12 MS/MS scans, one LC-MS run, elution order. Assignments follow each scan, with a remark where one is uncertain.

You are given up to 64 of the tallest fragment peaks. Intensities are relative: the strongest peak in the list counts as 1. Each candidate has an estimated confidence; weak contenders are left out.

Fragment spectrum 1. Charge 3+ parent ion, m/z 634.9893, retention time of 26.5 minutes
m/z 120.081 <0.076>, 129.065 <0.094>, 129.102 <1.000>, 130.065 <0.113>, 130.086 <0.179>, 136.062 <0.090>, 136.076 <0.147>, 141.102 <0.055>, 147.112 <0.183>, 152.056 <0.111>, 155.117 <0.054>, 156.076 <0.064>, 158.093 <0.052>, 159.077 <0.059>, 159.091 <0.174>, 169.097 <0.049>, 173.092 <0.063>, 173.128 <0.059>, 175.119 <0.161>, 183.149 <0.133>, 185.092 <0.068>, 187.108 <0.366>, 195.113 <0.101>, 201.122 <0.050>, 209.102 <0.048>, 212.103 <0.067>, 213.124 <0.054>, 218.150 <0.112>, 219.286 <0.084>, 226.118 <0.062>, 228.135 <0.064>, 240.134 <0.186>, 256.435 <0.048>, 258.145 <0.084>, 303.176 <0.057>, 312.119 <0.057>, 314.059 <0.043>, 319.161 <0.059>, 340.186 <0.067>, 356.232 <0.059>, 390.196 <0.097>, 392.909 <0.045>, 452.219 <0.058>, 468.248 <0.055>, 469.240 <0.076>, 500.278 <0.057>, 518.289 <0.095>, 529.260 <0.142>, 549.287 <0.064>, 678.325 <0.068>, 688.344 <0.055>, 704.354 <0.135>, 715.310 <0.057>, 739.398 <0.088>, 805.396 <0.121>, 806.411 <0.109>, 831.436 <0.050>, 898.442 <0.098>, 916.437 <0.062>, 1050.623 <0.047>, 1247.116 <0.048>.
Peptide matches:
1. KQVNQGWGAQTGEKAGDK with an M+1 precursor (fairly high)
Calculated mass: 1900.9391 Da; Intensity explained: 42%
Peak assignments: 120.081 b(2)-18^2+, 129.102 y(1)-18, 130.086 y(1)-17, 147.112 y(1), 159.091 immonium W, 240.134 b(2)-17, 319.161 y(3), 356.232 b(3), 390.196 y(4), 500.278 y(5)-18, 518.289 y(5), 549.287 b(10)^2+, 704.354 y(7), 805.396 y(8), 898.442 b(8), 916.437 y(9)-17

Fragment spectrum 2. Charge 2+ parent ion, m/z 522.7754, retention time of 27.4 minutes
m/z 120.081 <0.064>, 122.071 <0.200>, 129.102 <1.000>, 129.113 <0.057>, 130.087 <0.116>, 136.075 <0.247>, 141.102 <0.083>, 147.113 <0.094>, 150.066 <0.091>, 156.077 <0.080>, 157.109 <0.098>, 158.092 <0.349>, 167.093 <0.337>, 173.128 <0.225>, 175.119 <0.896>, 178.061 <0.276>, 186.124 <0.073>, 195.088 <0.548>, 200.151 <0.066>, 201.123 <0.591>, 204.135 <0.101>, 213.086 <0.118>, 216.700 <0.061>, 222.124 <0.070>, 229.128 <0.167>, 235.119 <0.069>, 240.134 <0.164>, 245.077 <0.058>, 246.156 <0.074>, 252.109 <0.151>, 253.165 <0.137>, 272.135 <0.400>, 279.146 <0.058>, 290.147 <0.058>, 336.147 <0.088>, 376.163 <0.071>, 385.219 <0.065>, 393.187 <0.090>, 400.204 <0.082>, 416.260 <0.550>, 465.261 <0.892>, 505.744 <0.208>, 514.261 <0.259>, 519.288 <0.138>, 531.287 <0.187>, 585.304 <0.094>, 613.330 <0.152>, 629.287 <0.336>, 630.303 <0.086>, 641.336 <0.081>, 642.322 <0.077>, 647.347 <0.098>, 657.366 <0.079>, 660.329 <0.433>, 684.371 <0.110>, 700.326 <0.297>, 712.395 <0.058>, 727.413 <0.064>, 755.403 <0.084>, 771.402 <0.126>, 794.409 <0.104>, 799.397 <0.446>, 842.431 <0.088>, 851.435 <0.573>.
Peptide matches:
1. DLREDAVAR (high)
Calculated mass: 1043.5360 Da; Intensity explained: 46%
Peak assignments: 129.113 immonium R, 157.109 y(1)-18, 158.092 y(1)-17, 175.119 y(1), 201.123 a(2), 229.128 y(2)-17, 245.077 internal ED, 246.156 y(2), 385.219 b(3), 400.204 b(7)^2+, 416.260 y(4), 465.261 y(8)^2+, 514.261 b(4), 531.287 y(5), 629.287 b(5), 642.322 y(6)-18, 660.329 y(6), 700.326 b(6), 771.402 a(7), 799.397 b(7)

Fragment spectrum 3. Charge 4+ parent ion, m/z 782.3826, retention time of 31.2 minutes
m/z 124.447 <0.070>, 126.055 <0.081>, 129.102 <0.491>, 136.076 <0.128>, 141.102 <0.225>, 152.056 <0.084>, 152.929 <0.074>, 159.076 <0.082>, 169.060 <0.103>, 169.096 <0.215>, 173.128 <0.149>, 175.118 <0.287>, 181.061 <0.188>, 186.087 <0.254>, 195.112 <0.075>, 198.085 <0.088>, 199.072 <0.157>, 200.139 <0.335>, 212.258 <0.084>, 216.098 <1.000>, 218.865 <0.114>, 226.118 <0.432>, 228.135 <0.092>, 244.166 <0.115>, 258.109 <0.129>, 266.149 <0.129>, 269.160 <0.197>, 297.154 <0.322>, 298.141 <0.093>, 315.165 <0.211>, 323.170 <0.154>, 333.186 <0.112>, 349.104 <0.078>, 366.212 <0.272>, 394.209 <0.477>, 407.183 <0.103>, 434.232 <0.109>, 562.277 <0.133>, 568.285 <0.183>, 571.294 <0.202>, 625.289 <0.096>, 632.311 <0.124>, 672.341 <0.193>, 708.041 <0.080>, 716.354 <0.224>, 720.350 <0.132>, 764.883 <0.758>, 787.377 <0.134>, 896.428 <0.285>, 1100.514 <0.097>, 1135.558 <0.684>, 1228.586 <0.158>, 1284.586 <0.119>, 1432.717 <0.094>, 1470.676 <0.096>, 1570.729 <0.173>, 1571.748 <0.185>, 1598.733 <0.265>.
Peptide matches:
1. SQVSNDRPGSSLGQGQPPAGAPAASHTHTASR (fairly high)
Calculated mass: 3125.4987 Da; Intensity explained: 70%
Peak assignments: 141.102 internal PA-28, 159.076 internal AS, 169.096 internal PA, 175.118 y(1), 186.087 internal GQ, 195.112 internal PP, 198.085 b(2)-18, 199.072 b(2)-17, 200.139 internal QV-28, 216.098 b(2), 226.118 internal QP, 228.135 internal QV, 266.149 internal PPA, 297.154 b(3)-18, 298.141 b(3)-17, 315.165 b(3), 323.170 internal QPP, 333.186 y(3), 394.209 internal QPPA, 434.232 y(4), 568.285 y(11)^2+, 571.294 y(5), 632.311 y(13)^2+, 672.341 y(6), 716.354 y(15)^2+, 764.883 y(16)^2+, 787.377 b(7), 896.428 y(8), 1135.558 y(11), 1228.586 b(12), 1470.676 b(15), 1598.733 b(16)

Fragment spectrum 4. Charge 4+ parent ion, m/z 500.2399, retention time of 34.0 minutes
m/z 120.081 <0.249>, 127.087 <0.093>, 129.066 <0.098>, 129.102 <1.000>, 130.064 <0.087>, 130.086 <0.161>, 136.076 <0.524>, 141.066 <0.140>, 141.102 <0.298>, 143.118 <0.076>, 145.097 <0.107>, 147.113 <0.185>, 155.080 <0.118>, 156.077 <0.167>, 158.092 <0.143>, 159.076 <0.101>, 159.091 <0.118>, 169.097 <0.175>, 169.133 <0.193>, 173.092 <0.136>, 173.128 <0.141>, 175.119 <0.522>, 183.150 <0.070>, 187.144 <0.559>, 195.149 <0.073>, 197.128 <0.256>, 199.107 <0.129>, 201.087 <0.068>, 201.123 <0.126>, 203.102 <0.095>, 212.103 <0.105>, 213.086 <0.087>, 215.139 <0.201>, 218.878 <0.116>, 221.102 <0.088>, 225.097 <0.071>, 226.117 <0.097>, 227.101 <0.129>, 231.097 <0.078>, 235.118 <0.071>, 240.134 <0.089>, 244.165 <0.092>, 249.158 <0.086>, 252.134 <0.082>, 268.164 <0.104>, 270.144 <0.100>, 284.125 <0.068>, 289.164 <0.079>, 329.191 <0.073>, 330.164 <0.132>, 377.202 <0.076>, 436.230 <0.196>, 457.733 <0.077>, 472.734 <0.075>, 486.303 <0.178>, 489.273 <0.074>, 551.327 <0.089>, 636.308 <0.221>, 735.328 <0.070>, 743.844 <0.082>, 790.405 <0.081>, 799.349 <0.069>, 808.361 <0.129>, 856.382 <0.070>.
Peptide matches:
1. PATLEQENHARDAEFNR (high)
Calculated mass: 1996.9351 Da; Intensity explained: 24%; From protein: Sterol 24-C-methyltransferase (ALT_4973, A0AAN4PJ58)
Peak assignments: 120.081 immonium F, 141.102 a(2), 158.092 y(1)-17, 169.097 b(2), 175.119 y(1), 252.134 b(3)-18, 270.144 b(3), 289.164 y(2), 436.230 y(3), 636.308 y(5), 735.328 y(12)-17^2+, 743.844 y(12)^2+, 808.361 y(13)^2+

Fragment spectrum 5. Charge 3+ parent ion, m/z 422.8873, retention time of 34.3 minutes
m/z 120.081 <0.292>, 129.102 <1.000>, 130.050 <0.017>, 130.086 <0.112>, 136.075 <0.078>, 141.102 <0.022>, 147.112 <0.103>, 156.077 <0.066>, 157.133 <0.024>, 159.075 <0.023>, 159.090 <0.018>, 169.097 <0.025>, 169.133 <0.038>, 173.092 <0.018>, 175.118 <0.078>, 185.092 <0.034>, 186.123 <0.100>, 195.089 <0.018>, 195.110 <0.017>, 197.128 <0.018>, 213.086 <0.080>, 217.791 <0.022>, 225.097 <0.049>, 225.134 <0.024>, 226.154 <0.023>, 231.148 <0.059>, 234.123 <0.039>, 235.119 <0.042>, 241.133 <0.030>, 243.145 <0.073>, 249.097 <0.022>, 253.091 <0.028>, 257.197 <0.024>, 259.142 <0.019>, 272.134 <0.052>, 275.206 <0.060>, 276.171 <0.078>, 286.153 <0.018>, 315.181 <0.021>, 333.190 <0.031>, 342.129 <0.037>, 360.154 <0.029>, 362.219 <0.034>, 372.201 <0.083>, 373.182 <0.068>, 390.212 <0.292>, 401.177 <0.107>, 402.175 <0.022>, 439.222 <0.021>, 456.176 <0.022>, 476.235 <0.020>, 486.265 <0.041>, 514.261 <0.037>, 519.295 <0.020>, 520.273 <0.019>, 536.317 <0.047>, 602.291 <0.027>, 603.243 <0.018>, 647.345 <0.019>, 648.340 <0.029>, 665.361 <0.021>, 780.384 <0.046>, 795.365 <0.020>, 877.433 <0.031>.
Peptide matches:
1. KNLMDQYVQK (low)
Peak assignments: 129.102 y(1)-18, 130.086 y(1)-17, 136.075 immonium Y, 147.112 y(1), 225.134 b(2)-18, 243.145 b(2), 333.190 y(5)^2+, 519.295 y(4)-18, 520.273 y(4)-17, 602.291 b(5), 648.340 y(5)-17, 665.361 y(5), 780.384 y(6)

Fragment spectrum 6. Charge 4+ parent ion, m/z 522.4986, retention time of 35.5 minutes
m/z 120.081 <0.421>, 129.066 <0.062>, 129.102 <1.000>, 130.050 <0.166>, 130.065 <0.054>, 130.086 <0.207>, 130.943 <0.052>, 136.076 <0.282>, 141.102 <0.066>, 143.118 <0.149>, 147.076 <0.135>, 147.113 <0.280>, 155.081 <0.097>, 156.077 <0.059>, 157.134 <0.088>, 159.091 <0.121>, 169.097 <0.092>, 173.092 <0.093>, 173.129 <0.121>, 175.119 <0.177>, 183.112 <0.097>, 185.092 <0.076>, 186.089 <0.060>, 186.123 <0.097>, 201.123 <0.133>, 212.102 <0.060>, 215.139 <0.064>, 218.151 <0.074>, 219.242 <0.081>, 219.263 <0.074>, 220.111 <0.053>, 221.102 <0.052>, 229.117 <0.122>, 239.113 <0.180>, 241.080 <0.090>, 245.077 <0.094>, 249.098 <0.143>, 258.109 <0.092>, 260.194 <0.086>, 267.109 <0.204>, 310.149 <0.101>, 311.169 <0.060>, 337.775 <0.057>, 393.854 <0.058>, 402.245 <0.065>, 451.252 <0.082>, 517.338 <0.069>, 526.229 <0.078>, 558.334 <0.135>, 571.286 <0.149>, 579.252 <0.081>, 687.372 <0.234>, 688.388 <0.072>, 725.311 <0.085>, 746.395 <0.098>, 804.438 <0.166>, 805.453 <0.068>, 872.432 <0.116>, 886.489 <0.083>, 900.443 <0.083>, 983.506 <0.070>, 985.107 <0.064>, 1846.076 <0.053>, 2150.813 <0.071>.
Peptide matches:
1. ATHESAQAAVDEMNDKEIK (fairly high)
Calculated mass: 2085.9637 Da; Intensity explained: 29%
Peak assignments: 129.102 y(1)-18, 130.086 y(1)-17, 147.113 y(1), 155.081 b(2)-18, 173.092 b(2), 260.194 y(2), 310.149 b(3), 517.338 y(4), 526.229 b(5), 579.252 b(6)-18, 725.311 b(7), 746.395 y(6)

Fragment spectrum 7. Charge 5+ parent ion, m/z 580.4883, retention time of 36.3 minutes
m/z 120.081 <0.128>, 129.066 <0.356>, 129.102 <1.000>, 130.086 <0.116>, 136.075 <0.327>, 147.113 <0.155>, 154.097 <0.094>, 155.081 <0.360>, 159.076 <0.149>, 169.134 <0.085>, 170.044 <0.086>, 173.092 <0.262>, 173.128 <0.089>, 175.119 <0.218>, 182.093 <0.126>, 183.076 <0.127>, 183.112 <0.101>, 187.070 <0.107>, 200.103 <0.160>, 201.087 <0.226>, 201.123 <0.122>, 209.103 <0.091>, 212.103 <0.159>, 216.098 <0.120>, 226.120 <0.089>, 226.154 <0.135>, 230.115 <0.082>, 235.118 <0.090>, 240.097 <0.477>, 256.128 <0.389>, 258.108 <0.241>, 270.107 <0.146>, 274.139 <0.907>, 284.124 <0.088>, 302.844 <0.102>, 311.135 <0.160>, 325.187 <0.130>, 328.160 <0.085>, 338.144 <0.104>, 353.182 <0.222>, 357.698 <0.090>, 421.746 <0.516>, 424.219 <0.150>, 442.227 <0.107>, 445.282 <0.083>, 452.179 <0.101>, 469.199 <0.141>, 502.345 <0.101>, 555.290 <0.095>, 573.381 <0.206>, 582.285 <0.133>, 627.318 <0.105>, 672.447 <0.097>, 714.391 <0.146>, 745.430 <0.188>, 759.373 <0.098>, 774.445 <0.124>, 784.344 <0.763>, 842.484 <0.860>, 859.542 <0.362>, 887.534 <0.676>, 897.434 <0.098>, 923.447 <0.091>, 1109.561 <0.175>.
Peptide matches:
1. EQLAEQVQQAQQAEHAPKQEAHQGSK (low)
Peak assignments: 129.102 y(1)-18, 130.086 y(1)-17, 147.113 y(1), 230.115 a(2), 240.097 b(2)-18, 258.108 b(2), 274.139 y(3)-17, 328.160 internal QQA, 338.144 internal AEH, 353.182 b(3)-18, 424.219 b(4)-18, 442.227 b(4), 555.290 y(10)^2+, 582.285 y(11)-17^2+, 627.318 y(6), 759.373 y(14)^2+, 1109.561 y(10)

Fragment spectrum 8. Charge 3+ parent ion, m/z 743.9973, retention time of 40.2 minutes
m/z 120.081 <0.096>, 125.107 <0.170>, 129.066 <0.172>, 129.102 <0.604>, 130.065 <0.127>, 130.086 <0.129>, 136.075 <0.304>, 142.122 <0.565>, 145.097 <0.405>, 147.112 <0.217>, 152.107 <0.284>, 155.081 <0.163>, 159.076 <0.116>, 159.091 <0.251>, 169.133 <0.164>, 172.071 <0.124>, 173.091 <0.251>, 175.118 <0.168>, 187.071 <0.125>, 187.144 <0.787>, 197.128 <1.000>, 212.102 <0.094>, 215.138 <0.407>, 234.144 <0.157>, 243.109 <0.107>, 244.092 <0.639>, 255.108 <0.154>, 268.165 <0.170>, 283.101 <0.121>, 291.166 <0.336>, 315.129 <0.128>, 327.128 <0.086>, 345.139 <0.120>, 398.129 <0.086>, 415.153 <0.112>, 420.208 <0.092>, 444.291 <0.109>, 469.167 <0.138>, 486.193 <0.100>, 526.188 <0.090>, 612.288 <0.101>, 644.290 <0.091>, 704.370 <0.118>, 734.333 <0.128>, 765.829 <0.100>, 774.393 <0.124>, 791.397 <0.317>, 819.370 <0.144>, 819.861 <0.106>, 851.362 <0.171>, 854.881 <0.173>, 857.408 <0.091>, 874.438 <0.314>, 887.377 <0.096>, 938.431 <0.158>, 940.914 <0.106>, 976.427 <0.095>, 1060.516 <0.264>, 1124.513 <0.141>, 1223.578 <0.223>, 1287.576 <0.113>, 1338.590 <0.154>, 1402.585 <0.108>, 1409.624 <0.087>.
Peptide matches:
1. LTAGDAGNGADYWM(ox)SRQEGSK (high)
Calculated mass: 2228.9757 Da; Intensity explained: 60%
Peak assignments: 129.102 y(1)-18, 130.086 y(1)-17, 136.075 immonium Y, 147.112 y(1), 159.091 immonium W, 187.144 a(2), 197.128 b(2)-18, 215.138 b(2), 234.144 y(2), 243.109 internal AGN, 244.092 internal AGD, 268.165 b(3)-18, 291.166 y(3), 315.129 internal QEG, 345.139 internal TAGD, 420.208 y(4), 612.288 y(10)-64^2+, 644.290 y(10)^2+, 704.370 y(6), 765.829 y(13)^2+, 791.397 y(7), 819.370 y(15)-64^2+, 851.362 y(15)^2+, 874.438 y(8)-64, 938.431 y(8), 1060.516 y(9)-64, 1124.513 y(9), 1223.578 y(10)-64, 1287.576 y(10), 1402.585 y(11)

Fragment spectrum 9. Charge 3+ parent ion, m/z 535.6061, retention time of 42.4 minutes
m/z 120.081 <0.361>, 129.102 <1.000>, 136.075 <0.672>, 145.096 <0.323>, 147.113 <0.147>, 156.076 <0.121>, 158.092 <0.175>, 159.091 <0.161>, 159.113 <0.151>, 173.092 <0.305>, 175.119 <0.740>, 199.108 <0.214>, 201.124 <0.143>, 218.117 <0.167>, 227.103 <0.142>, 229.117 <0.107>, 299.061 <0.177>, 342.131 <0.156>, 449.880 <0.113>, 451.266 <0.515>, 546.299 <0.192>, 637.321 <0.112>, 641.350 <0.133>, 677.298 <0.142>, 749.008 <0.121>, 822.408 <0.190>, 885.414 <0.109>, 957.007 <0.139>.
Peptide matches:
1. ATPEDLRANADYIR (fairly high)
Calculated mass: 1603.7954 Da; Intensity explained: 55%
Peak assignments: 136.075 immonium Y, 145.096 a(2), 158.092 y(1)-17, 173.092 b(2), 175.119 y(1), 199.108 internal TP, 201.124 internal DL-28, 227.103 internal PE, 229.117 internal DL, 342.131 internal PED, 451.266 y(3), 546.299 y(9)^2+, 822.408 y(7)

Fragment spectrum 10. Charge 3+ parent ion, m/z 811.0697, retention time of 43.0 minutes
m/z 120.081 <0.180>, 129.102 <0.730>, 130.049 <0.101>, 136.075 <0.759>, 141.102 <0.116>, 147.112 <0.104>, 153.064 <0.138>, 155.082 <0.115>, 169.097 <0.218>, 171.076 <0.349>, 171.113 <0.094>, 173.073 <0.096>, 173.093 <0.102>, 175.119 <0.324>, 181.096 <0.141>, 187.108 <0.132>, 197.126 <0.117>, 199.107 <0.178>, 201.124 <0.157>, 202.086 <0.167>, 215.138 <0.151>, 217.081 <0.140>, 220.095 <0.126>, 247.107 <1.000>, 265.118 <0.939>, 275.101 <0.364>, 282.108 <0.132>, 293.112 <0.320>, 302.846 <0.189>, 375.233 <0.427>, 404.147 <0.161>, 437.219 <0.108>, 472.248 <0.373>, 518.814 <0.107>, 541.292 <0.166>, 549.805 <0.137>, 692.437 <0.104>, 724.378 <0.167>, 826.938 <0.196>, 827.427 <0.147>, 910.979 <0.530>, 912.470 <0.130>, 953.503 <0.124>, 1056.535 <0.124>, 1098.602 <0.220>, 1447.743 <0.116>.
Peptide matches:
1. EYESTPAPTVAADQPINRDLSR with an M+1 precursor (fairly high)
Calculated mass: 2429.1823 Da; Intensity explained: 55%
Peak assignments: 136.075 immonium Y, 141.102 internal PA-28, 169.097 internal PA, 171.113 internal VA, 175.119 y(1), 181.096 internal TP-18, 199.107 internal TP, 201.124 internal TV, 217.081 internal ES, 265.118 a(2), 275.101 b(2)-18, 293.112 b(2), 375.233 y(3), 404.147 b(3)-18, 472.248 y(4)-18, 541.292 y(9)-17^2+, 549.805 y(9)^2+, 826.938 y(15)^2+, 910.979 y(17)^2+, 953.503 y(8)-17, 1098.602 y(9)

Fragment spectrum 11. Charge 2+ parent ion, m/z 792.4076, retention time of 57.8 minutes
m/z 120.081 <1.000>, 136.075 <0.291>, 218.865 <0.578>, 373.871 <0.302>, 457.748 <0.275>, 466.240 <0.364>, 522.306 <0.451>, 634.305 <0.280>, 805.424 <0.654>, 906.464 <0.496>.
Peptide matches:
1. TTFTNLTPADSIFR (low)
Peak assignments: 120.081 immonium F, 522.306 y(4), 805.424 y(7), 906.464 y(8)

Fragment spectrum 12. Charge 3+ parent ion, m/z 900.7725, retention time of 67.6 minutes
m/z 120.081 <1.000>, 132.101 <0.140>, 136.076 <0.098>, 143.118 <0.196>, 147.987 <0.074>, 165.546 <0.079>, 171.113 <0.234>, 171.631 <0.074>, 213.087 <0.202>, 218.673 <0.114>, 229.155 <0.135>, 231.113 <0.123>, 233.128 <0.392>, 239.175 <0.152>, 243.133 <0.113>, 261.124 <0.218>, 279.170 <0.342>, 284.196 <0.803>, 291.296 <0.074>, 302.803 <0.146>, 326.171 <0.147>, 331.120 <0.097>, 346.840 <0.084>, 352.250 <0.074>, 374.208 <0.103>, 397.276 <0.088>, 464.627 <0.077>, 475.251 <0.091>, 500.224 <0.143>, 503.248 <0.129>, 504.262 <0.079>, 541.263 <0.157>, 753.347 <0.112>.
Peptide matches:
1. GLLIPDLSQPDPNDNSNEPYLEFL (low)
Peak assignments: 120.081 immonium F, 132.101 y(1), 136.076 immonium Y, 143.118 a(2), 171.113 b(2), 213.087 internal PD, 233.128 internal PY-28, 243.133 internal LE, 261.124 internal PY, 279.170 y(2), 284.196 b(3), 326.171 internal IPD, 374.208 internal PYL, 397.276 b(4), 503.248 internal EPYL, 541.263 internal PDLSQ

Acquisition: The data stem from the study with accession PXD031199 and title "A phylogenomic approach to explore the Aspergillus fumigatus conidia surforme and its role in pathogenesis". Trypsin shaving of the conidial surface of four Aspergillus species (A. fumigatus, A. fischeri, A. oerlinghausenensis, A. lentulus) in resting and swollen (4 h germinated) conidia. The aim is to find surface proteins unique to A. fumigatus. Three biological replicates per species. Sample details: material: conidial surface peptides (trypsin shaving); medium: potato dextrose agar. Protein cleavage by trypsin. These spectra were measured on Q Exactive HF.